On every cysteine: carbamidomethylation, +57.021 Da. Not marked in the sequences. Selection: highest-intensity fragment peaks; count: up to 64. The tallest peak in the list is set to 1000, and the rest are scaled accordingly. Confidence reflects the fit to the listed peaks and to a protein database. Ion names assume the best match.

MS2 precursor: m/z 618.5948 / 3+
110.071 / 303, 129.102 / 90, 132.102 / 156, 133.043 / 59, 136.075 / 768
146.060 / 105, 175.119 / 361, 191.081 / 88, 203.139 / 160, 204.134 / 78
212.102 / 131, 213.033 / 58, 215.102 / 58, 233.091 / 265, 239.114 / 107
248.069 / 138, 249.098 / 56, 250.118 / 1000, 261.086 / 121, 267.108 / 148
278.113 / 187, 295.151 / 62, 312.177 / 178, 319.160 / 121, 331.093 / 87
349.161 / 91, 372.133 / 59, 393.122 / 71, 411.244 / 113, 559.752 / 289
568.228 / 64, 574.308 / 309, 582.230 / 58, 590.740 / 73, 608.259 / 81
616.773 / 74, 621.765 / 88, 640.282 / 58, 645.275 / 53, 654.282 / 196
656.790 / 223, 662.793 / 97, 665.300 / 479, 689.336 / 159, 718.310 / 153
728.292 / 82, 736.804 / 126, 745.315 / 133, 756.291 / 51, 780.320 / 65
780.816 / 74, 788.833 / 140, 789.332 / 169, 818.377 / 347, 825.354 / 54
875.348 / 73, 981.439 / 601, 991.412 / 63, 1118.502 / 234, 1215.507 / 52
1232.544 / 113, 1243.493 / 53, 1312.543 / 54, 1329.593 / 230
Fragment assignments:
ion	m/z
y1	175.12
y2	312.18
y3	411.24
y4	574.31
y5	689.34
y6	818.38
y7	981.44
y8	1118.50
y8^2	559.75
y9	1232.54
y9^2	616.77
y10	1329.59
y10^2	665.30
y11^2	745.32
y12^2	788.83
b2	278.11
y2-NH3	295.15
y9-NH3	1215.51
y9-NH3^2	608.26
y10-NH3^2	656.79
y11-NH3^2	736.80
y12-NH3^2	780.32
b2-NH3	261.09
a2	250.12
int PN	212.10
int SC	248.07
int PNH	349.16
int CPN	372.13
int PNHYED	756.29
imm. H	110.07
imm. C(cam)	133.04
imm. Y	136.08
y12-NH3^2 isotope	780.82
y12^2 isotope	789.33
Leading candidate: NYSCPNHYEDYVHR (prob. 0.99)
Elemental formula: C80H108N24O26S
Mass error: +2.1 ppm
Matched intensity: 72%
Bond coverage: 12 of 13
Neutral mass: 1852.763 Da
Order not fixed by the main ion series: N1-Y2

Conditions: The material is from Homo sapiens. Sample details: clinical group: histologically normal; time: adult; material: B cells; extract: basic reversed-phase peptide fractionation; method: basic reversed-phase fractionation, LTQ Orbitrap Elite; fraction: 22. These are HCD spectra.